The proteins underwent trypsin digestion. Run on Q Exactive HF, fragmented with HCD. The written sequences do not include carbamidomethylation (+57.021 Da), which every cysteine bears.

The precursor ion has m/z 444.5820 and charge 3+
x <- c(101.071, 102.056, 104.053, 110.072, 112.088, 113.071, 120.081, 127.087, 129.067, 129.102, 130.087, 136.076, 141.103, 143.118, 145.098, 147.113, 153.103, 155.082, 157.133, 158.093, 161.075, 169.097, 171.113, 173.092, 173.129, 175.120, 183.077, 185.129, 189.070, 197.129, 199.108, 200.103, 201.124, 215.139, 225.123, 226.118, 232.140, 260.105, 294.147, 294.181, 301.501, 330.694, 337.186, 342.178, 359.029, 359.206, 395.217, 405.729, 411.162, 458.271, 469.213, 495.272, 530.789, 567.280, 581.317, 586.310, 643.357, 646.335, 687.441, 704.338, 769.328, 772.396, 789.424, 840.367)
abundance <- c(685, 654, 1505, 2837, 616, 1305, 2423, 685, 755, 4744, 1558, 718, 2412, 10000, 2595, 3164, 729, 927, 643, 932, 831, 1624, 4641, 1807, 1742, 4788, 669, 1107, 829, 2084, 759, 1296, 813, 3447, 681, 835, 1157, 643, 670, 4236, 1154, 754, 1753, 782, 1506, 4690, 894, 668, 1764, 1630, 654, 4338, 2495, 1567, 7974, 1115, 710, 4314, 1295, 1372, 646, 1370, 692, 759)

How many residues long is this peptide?
Residues: 12.

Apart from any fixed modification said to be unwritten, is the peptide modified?
No reportable modification.

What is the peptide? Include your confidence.
AVTATVESLRER
Confidence in the match: almost certain, 99%

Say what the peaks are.
175.120 y1, 330.694 y5(2+), 789.424 y6, 395.217 y6(2+), 495.272 y8(2+), 530.789 y9(2+), 581.317 y10(2+), 171.113 b2, 158.093 y1-17, 643.357 y5-17, 772.396 y6-17, 153.103 b2-18, 143.118 a2, 102.056 immonium E, 112.088 immonium R-17

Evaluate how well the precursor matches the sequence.
m/z (calc) = 444.5808; error = +2.8 ppm.